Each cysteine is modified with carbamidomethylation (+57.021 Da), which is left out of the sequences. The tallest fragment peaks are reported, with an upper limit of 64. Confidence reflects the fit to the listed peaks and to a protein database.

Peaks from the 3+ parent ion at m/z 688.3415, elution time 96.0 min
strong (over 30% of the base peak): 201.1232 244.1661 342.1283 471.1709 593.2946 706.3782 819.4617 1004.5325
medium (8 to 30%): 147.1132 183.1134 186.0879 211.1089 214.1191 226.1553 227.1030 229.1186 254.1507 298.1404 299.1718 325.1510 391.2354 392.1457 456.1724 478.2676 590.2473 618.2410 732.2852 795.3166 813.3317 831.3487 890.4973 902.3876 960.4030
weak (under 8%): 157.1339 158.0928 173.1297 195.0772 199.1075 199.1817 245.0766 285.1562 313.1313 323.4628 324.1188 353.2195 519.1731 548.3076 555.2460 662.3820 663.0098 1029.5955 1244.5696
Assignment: EVNPEDEFVNAIIDSFPK (high)
PTMs: none | Calculated monoisotopic mass: 2061.9895 Da | Share of listed intensity explained: 77% | Bonds covered: 11 of 17 | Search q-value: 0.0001 | Residues the ladder does not order: E1-V2, N3-E7, V9-N10
Identified fragments: 147.1132 is y1 | 158.0928 is int. NA-CO | 186.0879 is int. NA | 199.1075 is int. PE-CO | 201.1232 is a2 | 211.1089 is b2-H2O | 214.1191 is int. VN | 226.1553 is y2-H2O | 227.1030 is int. PE | 229.1186 is b2 | 244.1661 is y2 | 245.0766 is int. ED | 285.1562 is int. VNA | 299.1718 is int. NAI | 324.1188 is int. PED-H2O | 325.1510 is b3-H2O | 342.1283 is int. PED | 391.2354 is y3 | 392.1457 is int. DEF | 456.1724 is int. NPED | 471.1709 is int. PEDE | 478.2676 is y4 | 593.2946 is y5 | 618.2410 is int. PEDEF | 706.3782 is y6 | 795.3166 is b7-H2O | 813.3317 is b7 | 819.4617 is y7 | 890.4973 is y8 | 960.4030 is b8

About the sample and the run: Enzyme: trypsin. Fragmentation | HCD.